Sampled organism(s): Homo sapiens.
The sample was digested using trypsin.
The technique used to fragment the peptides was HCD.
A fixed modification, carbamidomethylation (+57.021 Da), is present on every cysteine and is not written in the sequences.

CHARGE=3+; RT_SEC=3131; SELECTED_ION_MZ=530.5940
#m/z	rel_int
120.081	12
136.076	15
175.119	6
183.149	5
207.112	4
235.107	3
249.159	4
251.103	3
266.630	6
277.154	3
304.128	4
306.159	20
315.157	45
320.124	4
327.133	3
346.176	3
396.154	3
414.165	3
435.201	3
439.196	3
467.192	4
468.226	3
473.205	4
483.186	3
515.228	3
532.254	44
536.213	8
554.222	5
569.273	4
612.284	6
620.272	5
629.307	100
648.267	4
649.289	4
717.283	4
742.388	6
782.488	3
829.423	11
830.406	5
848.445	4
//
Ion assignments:
ion	m/z
Imm-F	120.081
Imm-Y	136.076
y1	175.119
a2	207.112
b2	235.107
int. YL-CO	249.159
int. SY	251.103
y4 2+	266.630
int. YL	277.154
b3-H2O	304.128
y2	306.159
y5 2+	315.157
int. YY	327.133
int. SYY-H2O	396.154
int. SYY	414.165
y3	435.201
b4-H2O	467.192
y4-NH3	515.228
y4	532.254
y5-NH3	612.284
a5	620.272
y5	629.307
b5	648.267
y6	742.388
y7	829.423
Rank 1: FSSYYLSLPPEMR, almost certain
PTMs: none; Elemental formula: C74H108N16O21S; Error: +0.4 ppm; Share of listed intensity explained: 84%; Taxon: Homo sapiens; Order taken from the database: F1-S2, S3-Y5